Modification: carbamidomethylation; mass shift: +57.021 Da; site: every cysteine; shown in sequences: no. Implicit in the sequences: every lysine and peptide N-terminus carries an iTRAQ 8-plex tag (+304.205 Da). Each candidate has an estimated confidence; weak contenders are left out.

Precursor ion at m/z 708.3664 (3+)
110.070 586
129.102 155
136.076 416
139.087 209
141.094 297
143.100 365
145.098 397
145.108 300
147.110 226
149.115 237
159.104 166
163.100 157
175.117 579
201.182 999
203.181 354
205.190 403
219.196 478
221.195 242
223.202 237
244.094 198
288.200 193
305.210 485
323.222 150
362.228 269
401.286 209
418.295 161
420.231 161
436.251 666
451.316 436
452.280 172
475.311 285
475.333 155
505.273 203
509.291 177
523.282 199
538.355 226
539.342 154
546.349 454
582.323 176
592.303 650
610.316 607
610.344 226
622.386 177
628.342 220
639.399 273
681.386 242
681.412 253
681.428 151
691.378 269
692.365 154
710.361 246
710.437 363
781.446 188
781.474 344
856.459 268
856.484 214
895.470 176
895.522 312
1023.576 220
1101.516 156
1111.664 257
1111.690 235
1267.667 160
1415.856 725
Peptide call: MSSVFEDQNAATHLIR (prob. 99%)
Mods: only the fixed ones
Mass error: -0.5 ppm
Intensity explained: 34%
Source protein: [Pyruvate dehydrogenase [acetyl-transferring]]-phosphatase 1, mitochondrial (PDP1, A0ABI7ZAV3)
Protein's organism: Felis catus
Precursor neutral mass: 2122.077 Da
Order taken from the database: V4-F5, E6-D7
Fragment assignments: 175.117: y1+ | 288.200: y2+ | 401.286: y3+ | 538.355: y4+ | 639.399: y5+ | 710.437: y6+ | 781.474: y7+ | 895.522: y8+ | 1023.576: y9+ | 1267.667: y11+ | 436.251: b1+ | 523.282: b2+ | 610.316: b3+ | 856.459: b5+ | 505.273: b2-H2O+ | 592.303: b3-H2O+ | 691.378: b4-H2O+ | 582.323: a3+ | 110.070: imm(H)

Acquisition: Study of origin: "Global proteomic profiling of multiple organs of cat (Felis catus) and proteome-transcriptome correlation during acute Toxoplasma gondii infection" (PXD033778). Taxon: Felis catus. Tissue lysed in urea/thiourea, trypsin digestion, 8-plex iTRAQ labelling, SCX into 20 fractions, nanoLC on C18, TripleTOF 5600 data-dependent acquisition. Conditions of this sample: time: 7 days post-infection. The enzyme used for digestion was trypsin. The instrument used was TripleTOF 5600.